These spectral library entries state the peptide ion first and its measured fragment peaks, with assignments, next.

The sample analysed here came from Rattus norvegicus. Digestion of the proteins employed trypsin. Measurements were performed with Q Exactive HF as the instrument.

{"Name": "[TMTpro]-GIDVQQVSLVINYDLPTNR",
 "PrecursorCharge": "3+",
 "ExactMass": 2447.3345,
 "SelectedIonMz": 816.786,
 "peak_list": [[110.071, 0.06], [120.081, 0.12], [136.076, 0.09, "Imm-Y"], [175.119, 0.10, "y1"], [201.123, 0.07, "internal SL"], [228.134, 0.11, "internal VQ"], [240.098, 0.07], [257.125, 0.11, "internal QQ"], [297.156, 0.14], [305.215, 0.05, "whole tag"], [323.225, 0.06], [408.189, 0.05], [451.320, 0.17], [470.236, 0.11, "y4-NH3"], [475.320, 0.11, "b2"], [487.263, 0.38, "y4"], [564.404, 0.05], [590.347, 0.95, "b3"], [600.347, 0.55, "y5"], [661.421, 0.06, "a4"], [689.416, 1.00, "b4"], [706.442, 0.06], [715.374, 0.16, "y6"], [834.501, 0.08], [878.437, 0.17, "y7"], [945.533, 0.29, "b6"], [975.454, 0.05, "y8-NH3"], [992.480, 0.40, "y8"], [1003.449, 0.06], [1044.602, 0.22, "b7"], [1096.593, 0.06], [1105.564, 0.53, "y9"], [1113.623, 0.32, "b8-H2O"], [1131.635, 0.15, "b8"], [1204.633, 0.31, "y10"], [1226.707, 0.06, "b9-H2O"], [1317.718, 0.12, "y11"], [1404.750, 0.32, "y12"], [1503.818, 0.07, "y13"], [1889.056, 0.22]]}
Match probability: 99%

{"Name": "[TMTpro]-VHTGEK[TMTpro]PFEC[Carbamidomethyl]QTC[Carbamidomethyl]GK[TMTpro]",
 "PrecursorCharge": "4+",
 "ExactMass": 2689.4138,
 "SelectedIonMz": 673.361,
 "peak_list": [[110.071, 0.13, "Imm-H"], [217.134, 0.06, "internal PF-CO"], [230.170, 0.09], [245.128, 0.06, "internal PF"], [305.215, 0.14, "whole tag"], [323.225, 0.09], [374.171, 0.08, "internal PFE"], [388.288, 0.15], [404.283, 0.18, "b1"], [451.320, 0.15, "y1"], [508.342, 0.48, "y2"], [541.342, 0.20, "b2"], [642.390, 0.10, "b3"], [668.373, 0.48, "y3"], [699.411, 0.07, "b4"], [769.420, 0.35, "y4"], [800.459, 0.06, "a5"], [828.454, 0.19, "b5"], [845.487, 0.07], [880.453, 0.07, "y5-NH3"], [1057.510, 0.05, "y6"], [1100.622, 0.06], [1105.636, 0.07], [1232.761, 0.16, "a6"], [1242.745, 0.12, "b6-H2O"], [1260.756, 1.00, "b6"], [1357.809, 0.07, "b7"], [1476.883, 0.13, "a8"], [1504.879, 0.17, "b8"], [1605.927, 0.09, "a9"], [1633.921, 0.37, "b9"], [1702.943, 0.12], [1765.959, 0.10, "a10"], [1791.020, 0.05], [1793.951, 0.21, "b10"], [1810.977, 0.14], [1894.012, 0.05, "a11"], [1922.012, 0.12, "b11"], [1946.138, 0.12], [2018.144, 0.08]]}
Match probability: 99%